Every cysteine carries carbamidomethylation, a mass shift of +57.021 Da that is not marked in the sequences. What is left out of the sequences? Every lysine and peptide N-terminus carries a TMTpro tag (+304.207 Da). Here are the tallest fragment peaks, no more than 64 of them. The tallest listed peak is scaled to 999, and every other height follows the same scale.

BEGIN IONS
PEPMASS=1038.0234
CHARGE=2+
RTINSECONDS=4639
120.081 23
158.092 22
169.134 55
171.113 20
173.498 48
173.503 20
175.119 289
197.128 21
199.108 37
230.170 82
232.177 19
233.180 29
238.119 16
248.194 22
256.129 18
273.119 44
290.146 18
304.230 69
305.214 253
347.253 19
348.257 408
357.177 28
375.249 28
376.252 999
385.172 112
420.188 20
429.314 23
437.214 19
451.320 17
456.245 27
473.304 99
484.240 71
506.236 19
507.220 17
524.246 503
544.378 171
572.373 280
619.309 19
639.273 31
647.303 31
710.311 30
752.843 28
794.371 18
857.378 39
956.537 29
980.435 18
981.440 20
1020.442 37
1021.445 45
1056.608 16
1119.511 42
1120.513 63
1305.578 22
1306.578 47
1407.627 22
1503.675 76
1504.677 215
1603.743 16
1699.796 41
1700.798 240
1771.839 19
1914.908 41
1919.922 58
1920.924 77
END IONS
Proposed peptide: APVPTGEVYFADSFDR - confident, 99%
Matched intensity: 75%
Bonds covered: 13 of 15
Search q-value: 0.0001
Protein match: Calnexin (Canx, P35565)
Residues: 63-78
Precursor neutral mass: 2074.032 Da
Stretches of unproven order: P4-T5, G6-E7
Fragment matches: immonium F 120.081 | y1-NH3 158.092 | internal PV-CO 169.134 | internal PT-CO 171.113 | y1 175.119 | internal PV 197.128 | internal PT 199.108 | internal PTG-H2O 238.119 | internal PTG 256.129 | y2-NH3 273.119 | y2 290.146 | intact tag 305.214 | a1 348.257 | b1 376.252 | internal PTGE 385.172 | y3-NH3 420.188 | y3 437.214 | b2 473.304 | internal PTGEV 484.240 | y4-H2O 506.236 | y4-NH3 507.220 | y4 524.246 | a3 544.378 | b3 572.373 | y5 639.273 | internal PTGEVY 647.303 | y6 710.311 | y7 857.378 | b7 956.537 | y8 1020.442 | y8 isotope 1021.445 | y9 1119.511 | y11 1305.578 | y13 1503.675 | y15 1699.796

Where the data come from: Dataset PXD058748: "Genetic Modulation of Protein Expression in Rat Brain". The specimen is from Rattus norvegicus. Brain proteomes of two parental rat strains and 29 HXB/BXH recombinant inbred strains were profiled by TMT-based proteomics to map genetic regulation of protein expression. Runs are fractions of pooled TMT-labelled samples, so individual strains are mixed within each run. Sample conditions: material: whole brain. The peptides come from proteins digested with trypsin. Mass spectrometer: Orbitrap Fusion. Fragmentation method: HCD.